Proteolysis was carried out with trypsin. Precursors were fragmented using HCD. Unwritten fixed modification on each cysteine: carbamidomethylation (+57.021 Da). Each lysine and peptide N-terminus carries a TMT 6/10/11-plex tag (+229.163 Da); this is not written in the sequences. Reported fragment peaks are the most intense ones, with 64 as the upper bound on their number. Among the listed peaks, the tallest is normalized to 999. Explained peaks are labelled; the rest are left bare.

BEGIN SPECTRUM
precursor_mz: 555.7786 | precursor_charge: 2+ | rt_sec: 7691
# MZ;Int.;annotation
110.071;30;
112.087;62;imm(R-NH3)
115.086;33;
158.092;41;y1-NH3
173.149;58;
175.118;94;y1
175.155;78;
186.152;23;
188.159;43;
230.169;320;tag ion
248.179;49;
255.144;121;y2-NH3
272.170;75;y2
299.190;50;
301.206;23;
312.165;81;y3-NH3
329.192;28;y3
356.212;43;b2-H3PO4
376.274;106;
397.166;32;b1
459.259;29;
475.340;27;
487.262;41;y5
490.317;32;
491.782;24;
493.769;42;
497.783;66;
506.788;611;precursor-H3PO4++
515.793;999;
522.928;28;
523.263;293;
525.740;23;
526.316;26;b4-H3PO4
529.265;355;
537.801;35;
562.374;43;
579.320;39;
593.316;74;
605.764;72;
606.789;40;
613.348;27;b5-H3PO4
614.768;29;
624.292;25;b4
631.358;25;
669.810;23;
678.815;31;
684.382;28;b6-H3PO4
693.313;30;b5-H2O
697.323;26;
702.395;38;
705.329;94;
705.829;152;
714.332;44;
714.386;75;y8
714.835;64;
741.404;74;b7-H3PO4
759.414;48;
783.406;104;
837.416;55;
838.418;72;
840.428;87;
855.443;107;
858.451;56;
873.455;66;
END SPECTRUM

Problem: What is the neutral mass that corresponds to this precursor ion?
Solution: A neutral mass of 1109.543 Da follows from (m/z − 1.00728) × 2.

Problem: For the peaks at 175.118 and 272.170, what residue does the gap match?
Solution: They sit 97.052 apart, and that matches proline (P) (residue mass 97.053).

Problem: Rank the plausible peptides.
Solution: {"S[+79.9663]GAVSAGPR": "firm, 99%"}

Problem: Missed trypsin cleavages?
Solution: No, none.

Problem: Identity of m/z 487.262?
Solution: For m/z 487.262, the assignment is y5: the last 5 residues (SAGPR), charge 1+.